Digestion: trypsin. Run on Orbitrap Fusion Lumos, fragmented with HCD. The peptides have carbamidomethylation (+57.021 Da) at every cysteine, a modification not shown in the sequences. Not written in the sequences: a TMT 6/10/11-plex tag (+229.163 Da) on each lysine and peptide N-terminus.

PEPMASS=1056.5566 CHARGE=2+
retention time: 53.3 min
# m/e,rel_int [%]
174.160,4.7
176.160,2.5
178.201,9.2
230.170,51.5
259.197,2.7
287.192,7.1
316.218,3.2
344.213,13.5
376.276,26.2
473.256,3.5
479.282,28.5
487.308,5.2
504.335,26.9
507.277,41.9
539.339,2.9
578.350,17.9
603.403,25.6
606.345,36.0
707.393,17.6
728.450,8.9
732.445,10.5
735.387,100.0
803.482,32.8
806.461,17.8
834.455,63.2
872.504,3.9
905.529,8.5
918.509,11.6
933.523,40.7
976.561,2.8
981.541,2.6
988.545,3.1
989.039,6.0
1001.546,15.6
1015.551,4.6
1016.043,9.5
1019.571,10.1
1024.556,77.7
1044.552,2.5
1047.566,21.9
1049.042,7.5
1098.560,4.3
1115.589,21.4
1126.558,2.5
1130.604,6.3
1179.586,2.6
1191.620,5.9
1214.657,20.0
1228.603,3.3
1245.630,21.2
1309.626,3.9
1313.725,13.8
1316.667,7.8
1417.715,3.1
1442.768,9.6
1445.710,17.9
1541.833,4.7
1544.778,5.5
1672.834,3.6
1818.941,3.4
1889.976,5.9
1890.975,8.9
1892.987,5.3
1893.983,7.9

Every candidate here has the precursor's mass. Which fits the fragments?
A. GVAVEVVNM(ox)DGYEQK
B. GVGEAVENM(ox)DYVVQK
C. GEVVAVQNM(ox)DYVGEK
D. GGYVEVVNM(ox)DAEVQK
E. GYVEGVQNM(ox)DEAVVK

GGYVEVVNM(ox)DAEVQK (D). The b and y ion matches total 4 for A, 5 for B, 2 for C, 16 for D and 4 for E.

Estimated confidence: 0.99
Fragment ions: 735.387 -> b5, 1024.556 -> precursor-64^2, 834.455 -> b6, 230.170 -> intact tag, 507.277 -> b3, 933.523 -> b7, 606.345 -> b4, 803.482 -> y5, 479.282 -> a3, 504.335 -> y2, 376.276 -> y1, 603.403 -> y3, 1047.566 -> b8, 1115.589 -> y8-64, 1245.630 -> b10-64, 1214.657 -> y9-64, 1445.710 -> b12-64, 578.350 -> a4, 806.461 -> a6, 707.393 -> a5, 1001.546 -> y7-64, 1313.725 -> y10-64, 344.213 -> b2, 918.509 -> y6, 732.445 -> y4, 1019.571 -> a8, 1442.768 -> y11-64, 905.529 -> a7, 1316.667 -> b11-64, 287.192 -> b1, 1130.604 -> b9-64, 1544.778 -> b13-64, 487.308 -> y2-17, 1541.833 -> y12-64, 1309.626 -> b10, 1672.834 -> b14-64, 316.218 -> a2, 259.197 -> a1, 1179.586 -> y8